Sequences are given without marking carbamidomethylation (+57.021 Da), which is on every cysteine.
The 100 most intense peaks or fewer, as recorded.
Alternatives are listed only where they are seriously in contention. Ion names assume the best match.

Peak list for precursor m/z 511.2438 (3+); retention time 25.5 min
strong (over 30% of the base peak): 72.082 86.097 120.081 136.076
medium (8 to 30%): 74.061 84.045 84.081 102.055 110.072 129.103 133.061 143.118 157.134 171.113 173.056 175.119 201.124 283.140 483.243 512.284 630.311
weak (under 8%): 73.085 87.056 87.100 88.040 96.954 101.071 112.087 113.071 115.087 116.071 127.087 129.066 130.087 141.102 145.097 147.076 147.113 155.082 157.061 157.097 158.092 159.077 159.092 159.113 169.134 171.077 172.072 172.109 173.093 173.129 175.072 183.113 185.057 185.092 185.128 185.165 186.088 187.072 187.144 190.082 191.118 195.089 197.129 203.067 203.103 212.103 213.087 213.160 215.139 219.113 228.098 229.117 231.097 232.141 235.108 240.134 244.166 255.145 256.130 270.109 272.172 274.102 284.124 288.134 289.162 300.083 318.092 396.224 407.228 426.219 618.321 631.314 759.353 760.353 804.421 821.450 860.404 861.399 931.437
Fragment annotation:
m/z 72.08: imm(V)
m/z 73.09: imm(V)+i
m/z 74.06: imm(T)
m/z 84.05: imm(E-H2O)
m/z 86.10: imm(L/I)
m/z 87.10: imm(L/I)+i
m/z 88.04: imm(D)
m/z 102.06: imm(E)
m/z 110.07: imm(H)
m/z 112.09: imm(R-NH3)
m/z 120.08: imm(F)
m/z 143.12: a2
m/z 145.10: internal AT-CO
m/z 155.08: internal AT-H2O
m/z 157.13: internal AL-CO
m/z 158.09: y1-NH3
m/z 159.08: internal DA-CO
m/z 171.11: b2
m/z 173.09: internal AT
m/z 175.07: internal DS-CO
m/z 175.12: y1
m/z 185.06: internal DS-H2O
m/z 185.13: internal AL
m/z 187.07: internal DA
m/z 195.09: internal GH
m/z 201.12: internal LD-CO
m/z 203.07: internal DS
m/z 203.10: internal TE-CO
m/z 213.09: internal TE-H2O
m/z 229.12: internal LD
m/z 231.10: internal TE
m/z 232.14: y2
m/z 274.10: internal SDA
m/z 300.08: internal DSD-H2O
m/z 318.09: internal DSD
m/z 426.22: y4
m/z 483.24: y5
m/z 630.31: y6
m/z 631.31: y6+i
m/z 759.35: y7
m/z 760.35: y7+i
m/z 860.40: y8
m/z 931.44: y9
Interpretation: VALDSDATEFGGHGR 99%
Molecular formula: C64H98N20O24 | Matched intensity: 61% | Bond coverage: 9 of 14 | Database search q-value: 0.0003 | Precursor neutral mass: 1530.710 Da | Order not fixed by the main ion series: V1-A2, L3-D6, G12-H13

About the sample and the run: Protease used: trypsin. Fragmented using HCD.